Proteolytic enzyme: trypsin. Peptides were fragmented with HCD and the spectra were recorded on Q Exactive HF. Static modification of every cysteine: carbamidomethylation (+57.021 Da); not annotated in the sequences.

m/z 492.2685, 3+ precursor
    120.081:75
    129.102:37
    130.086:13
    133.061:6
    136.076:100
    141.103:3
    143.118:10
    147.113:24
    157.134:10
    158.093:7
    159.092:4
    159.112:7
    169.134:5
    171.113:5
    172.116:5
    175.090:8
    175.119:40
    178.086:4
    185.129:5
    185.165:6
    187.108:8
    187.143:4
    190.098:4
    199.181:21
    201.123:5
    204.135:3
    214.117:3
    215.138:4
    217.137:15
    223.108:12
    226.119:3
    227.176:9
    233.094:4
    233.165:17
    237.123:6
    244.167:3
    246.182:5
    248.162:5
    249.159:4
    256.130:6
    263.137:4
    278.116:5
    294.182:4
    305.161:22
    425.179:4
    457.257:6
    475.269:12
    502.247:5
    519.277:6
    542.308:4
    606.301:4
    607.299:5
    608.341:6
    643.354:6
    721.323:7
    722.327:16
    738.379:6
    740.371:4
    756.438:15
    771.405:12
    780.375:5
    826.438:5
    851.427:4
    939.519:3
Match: YSSVVLGHIN[Deamidated]GTVK (toss-up, 60%)
Observed mass: 1473.784 Da
Fragment ions: 129.102 -> y1-H2O, 130.086 -> y1-NH3, 136.076 -> immonium Y, 147.113 -> y1, 223.108 -> a2, 233.094 -> b2-H2O, 246.182 -> y2, 502.247 -> y5-NH3, 519.277 -> y5, 606.301 -> b12-H2O^2, 826.438 -> y8, 939.519 -> y9